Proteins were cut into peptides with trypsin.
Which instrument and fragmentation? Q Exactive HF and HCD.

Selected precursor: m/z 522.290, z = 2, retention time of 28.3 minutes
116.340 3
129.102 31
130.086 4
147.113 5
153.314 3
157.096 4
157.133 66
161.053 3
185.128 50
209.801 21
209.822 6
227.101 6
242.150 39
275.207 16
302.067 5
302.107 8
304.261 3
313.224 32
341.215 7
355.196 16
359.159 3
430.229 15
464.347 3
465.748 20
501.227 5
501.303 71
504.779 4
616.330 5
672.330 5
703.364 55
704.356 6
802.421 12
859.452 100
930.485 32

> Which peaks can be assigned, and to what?
129.102 = y1-H2O; 130.086 = y1-NH3; 147.113 = y1; 157.096 = int GV; 157.133 = a2; 185.128 = b2; 227.101 = int PE; 242.150 = b3; 275.207 = y2; 313.224 = a4; 341.215 = b4; 355.196 = int PEK; 430.229 = y8(2+); 465.748 = y9(2+); 501.303 = y4; 616.330 = y5; 703.364 = y6; 859.452 = y8; 930.485 = y9

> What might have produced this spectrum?
LAGVSDPEKK
Confidence: 0.99

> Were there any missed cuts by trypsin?
No cut occurred after K9, so the count is 1.

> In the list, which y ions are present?
y1, y2, y4, y5, y6, y8 and y9.

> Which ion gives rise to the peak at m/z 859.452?
The ion at m/z 859.452 is y8, corresponding to the last 8 residues (GVSDPEKK), charge 1+.

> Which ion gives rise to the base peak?
The peak at m/z 859.452 belongs to y8, i.e. the last 8 residues (GVSDPEKK), charge 1+.